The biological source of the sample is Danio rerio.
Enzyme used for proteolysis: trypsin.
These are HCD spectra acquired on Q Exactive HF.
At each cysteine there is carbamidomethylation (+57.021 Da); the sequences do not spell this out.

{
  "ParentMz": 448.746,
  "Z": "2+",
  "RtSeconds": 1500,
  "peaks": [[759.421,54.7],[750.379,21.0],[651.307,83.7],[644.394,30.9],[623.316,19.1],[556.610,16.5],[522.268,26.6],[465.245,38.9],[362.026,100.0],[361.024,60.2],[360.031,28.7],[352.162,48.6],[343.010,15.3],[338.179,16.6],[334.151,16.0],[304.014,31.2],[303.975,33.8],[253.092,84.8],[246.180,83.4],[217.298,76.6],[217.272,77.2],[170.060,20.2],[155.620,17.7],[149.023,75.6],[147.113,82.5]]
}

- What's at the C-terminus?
  K = lysine.

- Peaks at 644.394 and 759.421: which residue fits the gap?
  The difference is 115.027, which corresponds to aspartate (D), residue mass 115.027.

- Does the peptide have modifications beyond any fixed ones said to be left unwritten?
  No.

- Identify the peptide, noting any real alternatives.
  HDVIGEVK, 0.99

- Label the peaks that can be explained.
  [(147.113, "y1"), (246.180, "y2"), (253.092, "b2"), (334.151, "b3-H2O"), (352.162, "b3"), (465.245, "b4"), (522.268, "b5"), (623.316, "a6"), (644.394, "y6"), (651.307, "b6"), (750.379, "b7"), (759.421, "y7")]

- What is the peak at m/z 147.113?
  Ion y1 is the peak at m/z 147.113: the last residue (K), charge 1+.

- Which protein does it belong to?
  Synaptotagmin-2 isoform X1 (syt2a, A0AC58INT1), residues 243 to 250.

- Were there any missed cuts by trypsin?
  None present.

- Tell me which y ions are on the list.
  y1, y2, y6 and y7.